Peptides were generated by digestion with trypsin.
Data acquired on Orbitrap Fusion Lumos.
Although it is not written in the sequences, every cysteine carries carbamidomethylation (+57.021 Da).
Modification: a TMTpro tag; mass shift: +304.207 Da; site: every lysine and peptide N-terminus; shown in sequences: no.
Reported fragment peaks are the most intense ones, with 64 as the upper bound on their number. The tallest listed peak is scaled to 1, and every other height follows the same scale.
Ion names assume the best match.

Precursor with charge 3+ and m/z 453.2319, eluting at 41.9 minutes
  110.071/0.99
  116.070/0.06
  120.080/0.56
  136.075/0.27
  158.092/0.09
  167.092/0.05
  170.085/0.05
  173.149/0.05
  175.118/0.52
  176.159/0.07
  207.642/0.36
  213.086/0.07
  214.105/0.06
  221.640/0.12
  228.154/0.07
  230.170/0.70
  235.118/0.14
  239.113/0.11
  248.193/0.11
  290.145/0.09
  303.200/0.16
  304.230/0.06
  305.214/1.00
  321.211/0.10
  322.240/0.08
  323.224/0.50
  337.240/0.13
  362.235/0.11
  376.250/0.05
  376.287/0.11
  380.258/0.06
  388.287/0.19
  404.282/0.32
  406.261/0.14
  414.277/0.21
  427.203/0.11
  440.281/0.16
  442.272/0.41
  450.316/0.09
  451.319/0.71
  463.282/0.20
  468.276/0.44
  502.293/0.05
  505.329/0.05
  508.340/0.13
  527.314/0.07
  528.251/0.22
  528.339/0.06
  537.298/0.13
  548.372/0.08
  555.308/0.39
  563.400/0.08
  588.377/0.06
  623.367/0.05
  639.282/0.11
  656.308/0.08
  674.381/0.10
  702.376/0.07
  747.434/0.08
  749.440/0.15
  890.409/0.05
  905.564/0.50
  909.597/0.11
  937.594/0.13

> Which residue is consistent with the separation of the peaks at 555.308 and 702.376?
Spacing 147.068 -> phenylalanine (F), residue mass 147.068.

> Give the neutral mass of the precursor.
With 1.00728 as the proton mass, (m/z − 1.00728) × 3 = 1356.674 Da.

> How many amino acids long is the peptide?
8 residues.

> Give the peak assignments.
175.118  y1 +R
290.145  y2 +D
427.203  y3 +H
214.105  y3++
528.251  y4 +T
656.308  y5 +Q
890.409  y7 +SF
468.276  b1 +Y
555.308  b2 +S
702.376  b3 +F
158.092  y1-NH3
639.282  y5-NH3
537.298  b2-H2O
440.281  a1
527.314  a2
674.381  a3
110.071  immonium H
120.080  immonium F
136.075  immonium Y
305.214  tag ion

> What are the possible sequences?
YSFQTHDR (99%)

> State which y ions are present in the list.
y1, y2, y3, y4, y5 and y7.